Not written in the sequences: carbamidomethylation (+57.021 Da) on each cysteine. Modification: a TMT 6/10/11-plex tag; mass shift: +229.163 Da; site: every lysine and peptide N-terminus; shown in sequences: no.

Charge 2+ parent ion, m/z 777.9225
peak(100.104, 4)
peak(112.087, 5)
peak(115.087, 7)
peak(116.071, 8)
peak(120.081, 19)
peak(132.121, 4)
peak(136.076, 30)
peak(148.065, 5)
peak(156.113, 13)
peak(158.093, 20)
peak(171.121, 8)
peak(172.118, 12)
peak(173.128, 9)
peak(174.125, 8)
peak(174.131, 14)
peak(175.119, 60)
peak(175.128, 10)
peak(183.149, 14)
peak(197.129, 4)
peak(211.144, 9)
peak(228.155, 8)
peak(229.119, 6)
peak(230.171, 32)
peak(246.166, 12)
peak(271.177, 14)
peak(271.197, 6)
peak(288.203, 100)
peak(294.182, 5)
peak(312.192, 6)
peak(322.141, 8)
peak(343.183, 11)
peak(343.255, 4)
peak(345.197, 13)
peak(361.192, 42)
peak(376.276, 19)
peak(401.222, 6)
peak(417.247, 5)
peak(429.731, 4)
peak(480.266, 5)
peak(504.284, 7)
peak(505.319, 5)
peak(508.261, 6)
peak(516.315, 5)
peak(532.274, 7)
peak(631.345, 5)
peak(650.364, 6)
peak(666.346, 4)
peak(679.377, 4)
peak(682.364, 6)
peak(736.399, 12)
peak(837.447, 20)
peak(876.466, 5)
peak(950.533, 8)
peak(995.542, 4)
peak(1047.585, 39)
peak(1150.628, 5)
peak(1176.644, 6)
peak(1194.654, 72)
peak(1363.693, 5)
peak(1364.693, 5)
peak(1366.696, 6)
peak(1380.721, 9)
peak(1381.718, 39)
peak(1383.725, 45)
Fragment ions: no ion series assigned
Best match: none found

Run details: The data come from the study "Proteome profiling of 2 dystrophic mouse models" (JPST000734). Derived from Mus musculus. The proteins had been digested by trypsin. Mass spectrometer: Q Exactive. Fragmentation method: HCD.